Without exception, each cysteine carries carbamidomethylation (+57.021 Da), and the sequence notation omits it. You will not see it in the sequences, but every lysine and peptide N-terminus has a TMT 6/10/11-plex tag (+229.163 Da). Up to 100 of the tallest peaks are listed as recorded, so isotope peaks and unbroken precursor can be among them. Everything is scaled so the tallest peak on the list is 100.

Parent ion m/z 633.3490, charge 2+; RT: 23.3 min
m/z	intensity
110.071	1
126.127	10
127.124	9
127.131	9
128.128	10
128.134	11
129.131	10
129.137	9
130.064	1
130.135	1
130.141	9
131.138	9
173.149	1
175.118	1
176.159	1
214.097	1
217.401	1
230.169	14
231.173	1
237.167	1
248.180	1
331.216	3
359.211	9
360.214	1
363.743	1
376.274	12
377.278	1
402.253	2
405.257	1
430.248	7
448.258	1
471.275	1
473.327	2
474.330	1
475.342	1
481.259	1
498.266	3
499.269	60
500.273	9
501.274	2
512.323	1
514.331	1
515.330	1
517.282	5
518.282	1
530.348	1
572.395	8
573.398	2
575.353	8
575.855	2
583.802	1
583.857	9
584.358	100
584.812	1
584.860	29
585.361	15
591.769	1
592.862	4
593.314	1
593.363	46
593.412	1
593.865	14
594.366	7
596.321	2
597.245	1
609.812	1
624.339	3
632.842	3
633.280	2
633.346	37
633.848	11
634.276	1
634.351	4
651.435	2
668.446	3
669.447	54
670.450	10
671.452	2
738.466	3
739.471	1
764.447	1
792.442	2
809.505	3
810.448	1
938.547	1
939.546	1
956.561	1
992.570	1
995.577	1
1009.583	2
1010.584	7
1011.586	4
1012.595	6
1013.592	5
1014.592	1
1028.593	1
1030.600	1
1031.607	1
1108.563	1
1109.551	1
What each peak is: 126.127 = reporter ion, 127.124 = reporter ion, 127.131 = reporter ion, 128.128 = reporter ion, 128.134 = reporter ion, 129.131 = reporter ion, 129.137 = reporter ion, 130.135 = reporter ion, 130.141 = reporter ion, 131.138 = reporter ion, 230.169 = intact tag, 231.173 = intact tag isotope, 331.216 = a1, 359.211 = b1, 360.214 = b1 isotope, 376.274 = y1, 377.278 = y1 isotope, 402.253 = a2, 405.257 = y6-H3PO4²⁺, 430.248 = b2, 475.342 = y2, 499.269 = b3-H3PO4, 500.273 = b3-H3PO4 isotope, 501.274 = b3-H3PO4 2nd isotope, 572.395 = y3, 573.398 = y3 isotope, 584.358 = p-H3PO4²⁺, 584.860 = p-H3PO4²⁺ isotope, 585.361 = p-H3PO4²⁺ 2nd isotope, 596.321 = b4-H3PO4, 597.245 = b3, 624.339 = p-H2O²⁺, 633.346 = p²⁺, 633.848 = p²⁺ isotope, 634.351 = p²⁺ 2nd isotope, 651.435 = y4-H2O, 669.447 = y4, 670.450 = y4 isotope, 671.452 = y4 2nd isotope, 738.466 = y5-H3PO4, 739.471 = y5-H3PO4 isotope, 792.442 = b6-H3PO4, 809.505 = y6-H3PO4
ID: EAS(+79.97)PPVK
P(correct): 99%
Mods: phosphorylation on S3
Chemical formula: C48[13C]8H95N10[15N]2O18P
Theoretical neutral mass: 1264.6834 Da
From protein: Thyroid hormone receptor-associated protein 3b isoform X1 (thrap3b, A0AB32TCL0)
Protein's organism: Danio rerio

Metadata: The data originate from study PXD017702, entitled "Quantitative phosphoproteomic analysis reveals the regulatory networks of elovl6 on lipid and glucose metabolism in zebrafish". The sample comes from Danio rerio. The study asks how loss of the fatty acid elongase elovl6 rewires lipid and glucose metabolism in zebrafish liver. Livers of wild-type and elovl6 knockout fish (three fish pooled per sample, three samples per genotype) were analysed by transcriptomics, TMT proteomics and TMT phosphoproteomics. These runs are high-pH fractions of one TMT-labelled, phosphopeptide-enriched pool holding both genotypes. Experimental condition: material: liver; extract: IMAC phosphopeptide enrichment; tmt mix: wild type and elovl6 knockout livers. The digestion used trypsin. The peptide ions were fragmented by HCD; the mass spectrometer was Q Exactive Plus.